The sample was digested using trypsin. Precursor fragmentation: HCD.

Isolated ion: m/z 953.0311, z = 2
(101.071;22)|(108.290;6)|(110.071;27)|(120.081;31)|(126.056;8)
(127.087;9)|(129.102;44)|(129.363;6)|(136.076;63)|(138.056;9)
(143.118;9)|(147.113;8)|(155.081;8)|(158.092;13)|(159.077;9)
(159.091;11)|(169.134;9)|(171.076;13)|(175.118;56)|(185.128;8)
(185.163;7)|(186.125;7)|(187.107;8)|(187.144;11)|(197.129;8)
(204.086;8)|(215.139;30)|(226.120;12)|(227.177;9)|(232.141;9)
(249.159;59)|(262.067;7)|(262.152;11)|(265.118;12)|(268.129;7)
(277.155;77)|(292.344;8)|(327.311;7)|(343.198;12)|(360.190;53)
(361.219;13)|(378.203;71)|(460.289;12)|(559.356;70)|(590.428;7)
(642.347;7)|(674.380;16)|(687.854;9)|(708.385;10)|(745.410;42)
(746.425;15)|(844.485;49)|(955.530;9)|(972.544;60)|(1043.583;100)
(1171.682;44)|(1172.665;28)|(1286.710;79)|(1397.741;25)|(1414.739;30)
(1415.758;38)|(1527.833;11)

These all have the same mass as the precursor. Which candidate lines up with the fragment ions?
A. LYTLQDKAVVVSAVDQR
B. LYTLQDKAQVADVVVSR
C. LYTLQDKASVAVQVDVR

B, i.e. LYTLQDKAQVADVVVSR.

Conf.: confident, 99%
Fragment ions: {"1043.583": "y10", "1286.710": "y12", "277.155": "b2", "378.203": "b3", "559.356": "y5", "136.076": "immonium Y", "972.544": "y9", "249.159": "a2", "175.118": "y1", "360.190": "b3-18", "844.485": "y8", "1171.682": "y11", "745.410": "y7", "1414.739": "y13", "215.139": "internal TL", "1397.741": "y13-17", "101.071": "immonium Q", "674.380": "y6", "158.092": "y1-17", "361.219": "y3", "265.118": "internal YT", "460.289": "y4", "343.198": "internal TLQ", "1527.833": "y14", "187.144": "internal TL-28", "262.152": "y2", "955.530": "y9-17", "187.107": "internal VS", "197.129": "internal TL-18"}